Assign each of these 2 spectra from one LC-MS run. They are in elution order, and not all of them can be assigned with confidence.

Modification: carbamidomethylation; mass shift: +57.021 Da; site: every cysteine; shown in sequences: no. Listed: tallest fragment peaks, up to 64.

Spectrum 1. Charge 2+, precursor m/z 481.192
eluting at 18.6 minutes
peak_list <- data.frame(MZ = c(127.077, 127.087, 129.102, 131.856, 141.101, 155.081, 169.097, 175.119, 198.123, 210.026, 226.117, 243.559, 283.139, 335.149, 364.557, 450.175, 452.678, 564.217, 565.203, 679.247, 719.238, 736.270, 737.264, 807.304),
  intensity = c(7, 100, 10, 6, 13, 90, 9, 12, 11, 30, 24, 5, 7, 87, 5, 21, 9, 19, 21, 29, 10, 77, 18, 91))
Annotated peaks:
* 175.12 = y1+ +R
* 335.15 = y2+ +C
* 450.18 = y3+ +D
* 565.20 = y4+ +N[Deamidated]
* 679.25 = y5+ +N
* 736.27 = y6+ +G
* 807.30 = y7+ +A
* 452.68 = y8++ +P
* 155.08 = b2+ +GP
* 226.12 = b3+ +A
* 283.14 = b4+ +G
* 719.24 = y6-NH3+
* 127.09 = a2+
* 198.12 = a3+
* 141.10 = int. PA-CO
* 169.10 = int. PA
ID: GPAGNN[Deamidated]DCR (likely, 80%); GPAGN[Deamidated]NDCR (long shot, 15%)
Protein's organism: Homo sapiens
Precursor neutral mass: 960.369 Da

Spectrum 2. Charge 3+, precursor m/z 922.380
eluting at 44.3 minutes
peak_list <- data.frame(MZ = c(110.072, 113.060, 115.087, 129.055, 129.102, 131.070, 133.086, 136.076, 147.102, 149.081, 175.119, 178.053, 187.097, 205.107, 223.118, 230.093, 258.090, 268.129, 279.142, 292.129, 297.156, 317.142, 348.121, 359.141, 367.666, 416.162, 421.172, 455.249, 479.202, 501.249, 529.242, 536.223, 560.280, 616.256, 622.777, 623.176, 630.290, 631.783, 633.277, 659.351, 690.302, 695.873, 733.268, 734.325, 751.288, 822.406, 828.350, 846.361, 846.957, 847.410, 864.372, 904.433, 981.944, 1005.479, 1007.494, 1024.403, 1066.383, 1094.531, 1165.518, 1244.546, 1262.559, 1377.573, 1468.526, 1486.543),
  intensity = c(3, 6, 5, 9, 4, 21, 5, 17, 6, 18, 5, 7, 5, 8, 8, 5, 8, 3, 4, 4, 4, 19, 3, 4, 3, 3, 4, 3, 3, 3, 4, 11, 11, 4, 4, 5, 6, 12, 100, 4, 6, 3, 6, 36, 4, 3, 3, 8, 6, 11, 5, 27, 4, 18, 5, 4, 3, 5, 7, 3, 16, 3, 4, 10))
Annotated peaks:
* 175.12 = y1+ +R
* 479.20 = y4+ +GCS
* 536.22 = y5+ +G
* 633.28 = y6+ +P
* 317.14 = y6++
* 734.33 = y7+ +T
* 367.67 = y7++
* 847.41 = y8+ +L
* 904.43 = y9+ +G
* 1005.48 = y10+ +T
* 1165.52 = y11+ +C
* 1262.56 = y12+ +P
* 631.78 = y12++
* 292.13 = b3+ +AGY
* 421.17 = b4+ +E
* 751.29 = b8+
* 864.37 = b9+ +L
* 1024.40 = b10+ +C
* 616.26 = y6-NH3+
* 1244.55 = y12-H2O+
* 622.78 = y12-H2O++
* 846.36 = b9-H2O+
* 258.09 = int. PC
* 359.14 = int. PCT
* 416.16 = int. PCTG
* 529.24 = int. PCTGL
* 630.29 = int. PCTGLT
* 136.08 = Y immonium
ID: AGYEGDGTLCSEM[Oxidation]DPCTGLTPGGCSR as its M+1 isotope (very likely, 90%)
Protein's organism: Homo sapiens
Precursor neutral mass: 2764.118 Da (M+1 peak)

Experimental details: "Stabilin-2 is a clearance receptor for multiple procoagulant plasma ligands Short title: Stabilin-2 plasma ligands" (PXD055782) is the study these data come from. Source species: Homo sapiens. The study looks for plasma proteins cleared by the receptor stabilin-2, whose damaging variants are linked to venous thrombosis. Cells stably expressing stabilin-2 fused to TurboID were incubated with human plasma and biotin. Biotinylated proteins from endocytic vesicles were purified on streptavidin and identified by mass spectrometry to find stabilin-2 specific ligands. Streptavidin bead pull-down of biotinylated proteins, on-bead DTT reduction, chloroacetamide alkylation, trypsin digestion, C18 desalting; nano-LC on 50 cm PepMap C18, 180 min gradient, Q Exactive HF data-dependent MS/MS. Sample conditions: material: cultured cells incubated with human plasma; treatment: human plasma and biotin (TurboID proximity labeling); extract: streptavidin pull-down of biotinylated proteins. Enzymatic digestion was performed using trypsin. The method of fragmentation was HCD.